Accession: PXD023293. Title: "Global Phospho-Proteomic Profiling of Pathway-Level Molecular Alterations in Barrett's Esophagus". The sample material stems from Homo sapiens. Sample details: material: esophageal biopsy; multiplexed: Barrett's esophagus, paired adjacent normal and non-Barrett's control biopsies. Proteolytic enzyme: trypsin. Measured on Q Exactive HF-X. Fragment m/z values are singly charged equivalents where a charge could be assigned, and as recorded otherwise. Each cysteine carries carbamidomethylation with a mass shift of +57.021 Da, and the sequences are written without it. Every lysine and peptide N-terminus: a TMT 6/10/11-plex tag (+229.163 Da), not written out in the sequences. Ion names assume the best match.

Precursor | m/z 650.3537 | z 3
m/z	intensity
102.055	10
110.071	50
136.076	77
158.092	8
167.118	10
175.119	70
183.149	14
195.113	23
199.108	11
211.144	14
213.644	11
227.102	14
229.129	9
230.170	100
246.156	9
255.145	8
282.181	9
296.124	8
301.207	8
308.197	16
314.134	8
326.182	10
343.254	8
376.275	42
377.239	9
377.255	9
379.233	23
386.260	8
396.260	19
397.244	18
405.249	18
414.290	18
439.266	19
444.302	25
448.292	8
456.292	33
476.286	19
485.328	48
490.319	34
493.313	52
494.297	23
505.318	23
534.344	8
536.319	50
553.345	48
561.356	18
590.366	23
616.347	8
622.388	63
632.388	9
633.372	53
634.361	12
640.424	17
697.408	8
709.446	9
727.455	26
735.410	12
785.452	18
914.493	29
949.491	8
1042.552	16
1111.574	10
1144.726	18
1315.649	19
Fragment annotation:
- whole tag, 230.170
- y1, 376.275
- b5, 727.455
- b2, 444.302
- y2, 505.318
- b4, 640.424
- y4, 735.410
- y3, 634.361
- E immonium, 102.055
- b5-H2O, 709.446
- y3-H2O, 616.347
- b1, 343.254
Candidates, best first:
#1 LTPVSPESSSTEEK (90%)
PTMs: only the fixed ones; Chemical formula: C78[13C]8H143N17[15N]2O31; Error: -0.7 ppm; Protein: Sequestosome-1 (SQSTM1, Q13501); Residues: 268-281; Neutral mass: 1948.039 Da